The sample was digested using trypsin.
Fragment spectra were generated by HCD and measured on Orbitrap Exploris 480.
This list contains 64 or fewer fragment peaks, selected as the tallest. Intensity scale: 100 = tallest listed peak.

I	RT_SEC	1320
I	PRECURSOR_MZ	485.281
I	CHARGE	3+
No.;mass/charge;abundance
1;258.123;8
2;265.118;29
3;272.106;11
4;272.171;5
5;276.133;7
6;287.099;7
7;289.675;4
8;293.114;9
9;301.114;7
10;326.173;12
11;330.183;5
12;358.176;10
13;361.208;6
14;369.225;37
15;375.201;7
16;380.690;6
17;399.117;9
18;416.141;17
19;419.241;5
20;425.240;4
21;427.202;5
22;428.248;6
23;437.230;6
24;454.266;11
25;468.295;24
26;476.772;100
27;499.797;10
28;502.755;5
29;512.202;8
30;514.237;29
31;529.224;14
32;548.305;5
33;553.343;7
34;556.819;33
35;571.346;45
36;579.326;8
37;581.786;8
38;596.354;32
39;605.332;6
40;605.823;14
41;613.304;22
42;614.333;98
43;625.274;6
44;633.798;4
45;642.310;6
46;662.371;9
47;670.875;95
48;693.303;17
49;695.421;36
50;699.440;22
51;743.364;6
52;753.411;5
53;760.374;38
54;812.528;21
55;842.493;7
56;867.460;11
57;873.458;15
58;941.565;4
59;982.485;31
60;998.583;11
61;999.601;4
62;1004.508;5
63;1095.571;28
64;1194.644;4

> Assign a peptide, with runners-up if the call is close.
  ILDNGEIKPLDVK (0.99)

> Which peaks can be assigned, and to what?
[(287.099, "internal DNG"), (301.114, "internal NGE"), (326.173, "internal PLD"), (361.208, "y3"), (416.141, "internal DNGE"), (425.240, "internal PLDV"), (428.248, "internal GEIK"), (454.266, "internal KPLD"), (499.797, "y9(2+)"), (548.305, "y10-17(2+)"), (556.819, "y10(2+)"), (571.346, "y5"), (605.332, "y11-18(2+)"), (605.823, "y11-17(2+)"), (614.333, "y11(2+)"), (642.310, "b6"), (670.875, "y12(2+)"), (699.440, "y6"), (812.528, "y7"), (941.565, "y8"), (998.583, "y9")]

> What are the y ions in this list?
y3, y5, y6, y7, y8, y9, y10, y11 and y12.